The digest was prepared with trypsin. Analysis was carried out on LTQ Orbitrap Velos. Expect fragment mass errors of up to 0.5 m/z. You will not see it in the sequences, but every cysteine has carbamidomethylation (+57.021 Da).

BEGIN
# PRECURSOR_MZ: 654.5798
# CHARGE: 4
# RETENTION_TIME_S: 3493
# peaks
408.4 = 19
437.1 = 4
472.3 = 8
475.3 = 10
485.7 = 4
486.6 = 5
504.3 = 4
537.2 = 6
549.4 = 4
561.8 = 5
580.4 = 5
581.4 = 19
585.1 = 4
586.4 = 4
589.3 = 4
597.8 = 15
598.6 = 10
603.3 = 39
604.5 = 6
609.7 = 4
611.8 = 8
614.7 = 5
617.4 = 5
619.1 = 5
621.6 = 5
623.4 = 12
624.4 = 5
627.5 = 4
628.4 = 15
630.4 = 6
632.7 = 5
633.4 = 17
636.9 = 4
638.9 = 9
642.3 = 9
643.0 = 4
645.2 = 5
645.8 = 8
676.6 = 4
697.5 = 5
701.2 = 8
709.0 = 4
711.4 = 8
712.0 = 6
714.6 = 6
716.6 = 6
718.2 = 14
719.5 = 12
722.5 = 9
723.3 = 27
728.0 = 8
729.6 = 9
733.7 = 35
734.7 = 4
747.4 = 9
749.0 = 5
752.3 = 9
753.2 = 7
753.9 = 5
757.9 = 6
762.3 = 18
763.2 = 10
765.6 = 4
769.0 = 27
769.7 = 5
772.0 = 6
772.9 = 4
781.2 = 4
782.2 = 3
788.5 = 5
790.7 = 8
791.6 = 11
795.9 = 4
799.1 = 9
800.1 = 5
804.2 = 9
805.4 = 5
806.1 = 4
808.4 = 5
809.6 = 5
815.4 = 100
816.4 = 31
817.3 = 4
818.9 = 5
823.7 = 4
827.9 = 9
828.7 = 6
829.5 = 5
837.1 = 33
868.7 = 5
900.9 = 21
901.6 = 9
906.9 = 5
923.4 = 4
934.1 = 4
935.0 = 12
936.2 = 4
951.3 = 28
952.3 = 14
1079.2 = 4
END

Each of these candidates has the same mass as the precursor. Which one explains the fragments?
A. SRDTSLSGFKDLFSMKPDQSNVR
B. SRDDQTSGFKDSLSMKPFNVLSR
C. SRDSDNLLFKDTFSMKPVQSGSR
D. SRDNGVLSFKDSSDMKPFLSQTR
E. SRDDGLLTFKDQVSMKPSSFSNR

Which one? A, SRDTSLSGFKDLFSMKPDQSNVR. The b and y ions that match come to 28 for A, 13 for B, 10 for C, 12 for D and 10 for E.

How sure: 99%
Assigned peaks:
m/z 408.4: y7^2
m/z 472.3: y8^2
m/z 475.3: y4
m/z 581.4: y10^2
m/z 597.8: b11^2
m/z 603.3: y5
m/z 633.4: b17^3
m/z 642.3: b6-18
m/z 701.2: y6-17
m/z 718.2: y6
m/z 747.4: b7
m/z 762.3: b14-18^2
m/z 769.0: y13^2
m/z 791.6: y21^3
m/z 804.2: b8
m/z 805.4: b8 13C
m/z 815.4: y7
m/z 816.4: y7 13C
m/z 827.9: b15-18^2
m/z 837.1: b15^2
m/z 900.9: b16^2
m/z 935.0: y16^2
m/z 951.3: b9
m/z 952.3: b9 13C